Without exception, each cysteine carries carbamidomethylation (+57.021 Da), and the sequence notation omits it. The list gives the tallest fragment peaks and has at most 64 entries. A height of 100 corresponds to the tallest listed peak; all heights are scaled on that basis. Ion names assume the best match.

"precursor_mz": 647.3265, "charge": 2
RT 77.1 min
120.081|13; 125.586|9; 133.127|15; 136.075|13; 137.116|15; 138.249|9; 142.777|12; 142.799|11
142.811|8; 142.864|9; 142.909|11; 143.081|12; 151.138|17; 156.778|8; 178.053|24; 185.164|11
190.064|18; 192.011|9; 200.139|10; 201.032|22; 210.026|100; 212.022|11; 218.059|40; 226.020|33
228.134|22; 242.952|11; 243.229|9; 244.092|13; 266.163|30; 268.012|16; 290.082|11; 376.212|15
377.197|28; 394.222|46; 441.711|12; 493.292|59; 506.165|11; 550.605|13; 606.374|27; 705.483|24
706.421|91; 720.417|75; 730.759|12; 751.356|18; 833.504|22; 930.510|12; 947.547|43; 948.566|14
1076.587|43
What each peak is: {"133.127": "y1-18", "151.138": "y1", "190.064": "a2", "200.139": "int(NL-28)", "218.059": "b2", "228.134": "int(NL)", "244.092": "int(EN)", "266.163": "y2", "290.082": "int(CE)", "376.212": "y3-18", "377.197": "y3-17", "394.222": "y3", "493.292": "y4", "606.374": "y5", "720.417": "y6", "833.504": "y7", "930.510": "y8-17", "947.547": "y8", "1076.587": "y9"}
Candidates, best first:
1. GCENLNIVQDK(+4.03) (moderate, 75%)
2. GCENLNLVQDK(+4.03) (very low, 25%)

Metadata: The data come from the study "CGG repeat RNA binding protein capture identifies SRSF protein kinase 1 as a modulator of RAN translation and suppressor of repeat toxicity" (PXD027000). The sample comes from Homo sapiens. The sample: strain: HEK293T; material: cells; extract: FLAG pull-down of PP7-tagged RNA. Enzymatic digestion was performed using trypsin. The fragmentation method was HCD, and the measurements were made on Orbitrap Fusion.